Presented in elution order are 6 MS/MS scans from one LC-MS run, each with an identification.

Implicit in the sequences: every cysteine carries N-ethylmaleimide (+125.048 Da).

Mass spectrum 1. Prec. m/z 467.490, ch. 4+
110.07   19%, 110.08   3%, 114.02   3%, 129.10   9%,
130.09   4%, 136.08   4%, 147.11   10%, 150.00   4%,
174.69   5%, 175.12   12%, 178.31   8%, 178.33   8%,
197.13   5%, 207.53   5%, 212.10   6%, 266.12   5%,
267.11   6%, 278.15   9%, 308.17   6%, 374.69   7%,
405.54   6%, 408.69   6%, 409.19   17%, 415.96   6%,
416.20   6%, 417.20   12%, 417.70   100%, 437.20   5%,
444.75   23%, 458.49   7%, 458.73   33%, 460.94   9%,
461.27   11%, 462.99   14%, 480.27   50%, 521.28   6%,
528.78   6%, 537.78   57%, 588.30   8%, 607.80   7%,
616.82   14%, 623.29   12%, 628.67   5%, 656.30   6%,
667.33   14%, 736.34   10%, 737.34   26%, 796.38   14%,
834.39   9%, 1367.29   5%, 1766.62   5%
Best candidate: LGHAAANGTDADRETIVR, very likely
Calculated mass: 1865.9344 Da
Matched intensity: 35%
Organism: Rhodotorula toruloides
Neutral mass: 1865.931 Da
Order taken from the database: L1-H3, D12-V17
Fragment matches:
110.07 Imm-H
175.12 y1
266.12 GHA internal
308.17 b3
444.75 y7++
462.99 prec-H2O++++
480.27 y8++
521.28 b6
528.78 y9-H2O++
537.78 y9++
588.30 y10++
607.80 y11-H2O++
616.82 y11++

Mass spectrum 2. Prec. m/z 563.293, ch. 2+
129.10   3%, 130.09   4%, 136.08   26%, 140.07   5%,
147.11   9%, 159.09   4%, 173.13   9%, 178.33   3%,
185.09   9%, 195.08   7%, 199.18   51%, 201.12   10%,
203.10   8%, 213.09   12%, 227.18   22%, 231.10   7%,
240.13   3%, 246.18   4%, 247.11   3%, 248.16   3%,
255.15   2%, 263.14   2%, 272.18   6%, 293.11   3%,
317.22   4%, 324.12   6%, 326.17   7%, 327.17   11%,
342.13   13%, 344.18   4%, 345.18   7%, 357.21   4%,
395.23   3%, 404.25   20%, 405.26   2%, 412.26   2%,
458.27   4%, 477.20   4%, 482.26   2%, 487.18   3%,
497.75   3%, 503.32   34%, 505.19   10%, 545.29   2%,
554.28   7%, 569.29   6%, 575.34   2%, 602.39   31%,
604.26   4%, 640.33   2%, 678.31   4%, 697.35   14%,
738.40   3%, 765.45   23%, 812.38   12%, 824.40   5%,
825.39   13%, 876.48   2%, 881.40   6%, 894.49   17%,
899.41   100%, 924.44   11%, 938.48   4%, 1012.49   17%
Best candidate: ETEYVVSAVK isolated at M+1, very likely
Calculated mass: 1123.5761 Da
Matched intensity: 37%
Neutral mass: 1124.571 Da (M+1 peak)
Order taken from the database: E1-T2
Fragment matches:
129.10 y1-H2O
130.09 y1-NH3
136.08 Imm-Y
147.11 y1
203.10 a2
213.09 b2-H2O
231.10 b2
246.18 y2
317.22 y3
342.13 b3-H2O
357.21 VVSA internal
404.25 y4
503.32 y5
505.19 b4-H2O
554.28 prec-NH3++
602.39 y6
604.26 b5-H2O
765.45 y7
876.48 y8-H2O
894.49 y8

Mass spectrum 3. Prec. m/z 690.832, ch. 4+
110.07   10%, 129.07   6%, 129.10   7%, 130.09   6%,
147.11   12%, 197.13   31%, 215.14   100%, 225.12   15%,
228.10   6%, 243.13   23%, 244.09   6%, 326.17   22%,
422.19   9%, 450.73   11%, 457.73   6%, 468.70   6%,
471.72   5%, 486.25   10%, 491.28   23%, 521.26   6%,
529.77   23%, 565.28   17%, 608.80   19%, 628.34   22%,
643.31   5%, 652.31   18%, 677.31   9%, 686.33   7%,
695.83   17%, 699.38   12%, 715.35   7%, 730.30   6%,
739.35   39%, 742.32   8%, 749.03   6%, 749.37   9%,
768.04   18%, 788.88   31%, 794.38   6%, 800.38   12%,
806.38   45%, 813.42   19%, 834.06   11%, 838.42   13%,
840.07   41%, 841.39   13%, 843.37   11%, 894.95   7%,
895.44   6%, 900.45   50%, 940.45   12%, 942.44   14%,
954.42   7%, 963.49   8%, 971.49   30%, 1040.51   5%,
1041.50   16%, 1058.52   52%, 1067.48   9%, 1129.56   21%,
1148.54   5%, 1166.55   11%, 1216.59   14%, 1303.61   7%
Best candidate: ELTN(+0.98)GTSMHLVVSSSSASASNAHGSSIK, very likely
Calculated mass: 2759.3032 Da
Matched intensity: 81%
Organism: Rhodotorula toruloides
Neutral mass: 2759.299 Da
Order taken from the database: E1-L2, S7-M8, G24-I27
Fragment matches:
110.07 Imm-H
129.10 y1-H2O
130.09 y1-NH3
147.11 y1
215.14 a2
225.12 b2-H2O
243.13 b2
326.17 b3-H2O
450.73 y9++
486.25 y10++
491.28 y5
521.26 y11-NH3++
529.77 y11++
565.28 y12++
608.80 y13++
628.34 y6
643.31 y14-H2O++
652.31 y14++
686.33 prec-H2O++++
695.83 y15++
699.38 y7
715.35 y22+++
739.35 y16++
749.03 y23+++
749.37 y23+++ isotope
768.04 y24+++
788.88 y17++
806.38 y25+++
813.42 y8
838.42 y18++
840.07 y26+++
894.95 y19++
900.45 y9
963.49 y20++
971.49 y10
1040.51 y11-H2O
1041.50 y11-NH3
1058.52 y11
1067.48 b10-H2O
1129.56 y12
1166.55 b11-H2O
1216.59 y13
1303.61 y14

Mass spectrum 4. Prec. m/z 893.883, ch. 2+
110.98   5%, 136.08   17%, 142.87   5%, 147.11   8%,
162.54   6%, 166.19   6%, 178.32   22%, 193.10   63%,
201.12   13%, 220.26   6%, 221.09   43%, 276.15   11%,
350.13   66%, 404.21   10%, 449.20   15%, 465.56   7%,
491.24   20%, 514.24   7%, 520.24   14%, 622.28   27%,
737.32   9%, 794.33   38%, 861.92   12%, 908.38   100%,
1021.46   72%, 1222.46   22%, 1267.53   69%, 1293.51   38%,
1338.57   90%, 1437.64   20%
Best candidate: GYEVACINGDM(+15.99)SQEK isolated at M+2, near certain
Calculated mass: 1783.7393 Da
Matched intensity: 32%
Neutral mass: 1785.751 Da (M+2 peak)
Order taken from the database: G1-Y2, C6-M11
Fragment matches:
136.08 Imm-Y
147.11 y1
193.10 a2
221.09 b2
276.15 y2
350.13 b3
404.21 y3
449.20 b4
491.24 y4
520.24 b5

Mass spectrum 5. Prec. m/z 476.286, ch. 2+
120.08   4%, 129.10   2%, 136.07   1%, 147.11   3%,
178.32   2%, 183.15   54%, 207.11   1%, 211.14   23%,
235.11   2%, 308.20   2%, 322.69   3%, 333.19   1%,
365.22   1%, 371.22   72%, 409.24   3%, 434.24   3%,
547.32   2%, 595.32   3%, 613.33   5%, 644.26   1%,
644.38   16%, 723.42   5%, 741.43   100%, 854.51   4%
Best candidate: PLPPITWK, near certain
Calculated mass: 950.5589 Da
Matched intensity: 95%
Neutral mass: 950.557 Da
Order taken from the database: none
Fragment matches:
129.10 y1-H2O
147.11 y1
183.15 a2
211.14 b2
308.20 b3
322.69 y5++
333.19 y2
371.22 y6++
409.24 PPIT internal
434.24 y3
547.32 y4
595.32 PPITW internal
644.38 y5
723.42 y6-H2O
741.43 y6
854.51 y7

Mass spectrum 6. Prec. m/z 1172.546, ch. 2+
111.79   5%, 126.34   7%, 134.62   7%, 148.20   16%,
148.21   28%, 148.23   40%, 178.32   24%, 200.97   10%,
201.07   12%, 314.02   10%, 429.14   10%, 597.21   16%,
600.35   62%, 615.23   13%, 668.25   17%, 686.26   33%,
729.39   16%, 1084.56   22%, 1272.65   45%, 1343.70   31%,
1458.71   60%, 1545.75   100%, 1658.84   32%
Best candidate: EACWAISN(+0.98)ATSGGLQEPSQIR, near certain
Calculated mass: 2343.0801 Da
Matched intensity: 74%
Neutral mass: 2343.077 Da
Order taken from the database: E1-C3, T10-S11, G12-Q15, P17-R21
Fragment matches:
429.14 b3
597.21 b4-H2O
600.35 y5
615.23 b4
668.25 b5-H2O
686.26 b5
729.39 y6
1084.56 y10
1272.65 y12
1343.70 y13
1458.71 y14
1545.75 y15
1658.84 y16

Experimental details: Species in the dataset: Yarrowia lipolytica and Rhodotorula toruloides. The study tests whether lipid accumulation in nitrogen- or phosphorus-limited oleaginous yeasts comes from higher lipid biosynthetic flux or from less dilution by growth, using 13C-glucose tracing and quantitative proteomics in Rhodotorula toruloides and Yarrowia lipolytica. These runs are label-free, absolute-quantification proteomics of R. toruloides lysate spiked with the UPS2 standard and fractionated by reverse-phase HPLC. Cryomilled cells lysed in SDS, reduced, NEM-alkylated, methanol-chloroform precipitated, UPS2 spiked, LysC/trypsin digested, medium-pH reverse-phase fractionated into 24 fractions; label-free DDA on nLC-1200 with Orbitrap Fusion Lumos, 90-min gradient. Conditions of this sample: strain: IFO0880; material: cells; method: label-free data-dependent acquisition, Orbitrap Fusion Lumos. Cleavage enzyme: trypsin. Precursors were fragmented using HCD.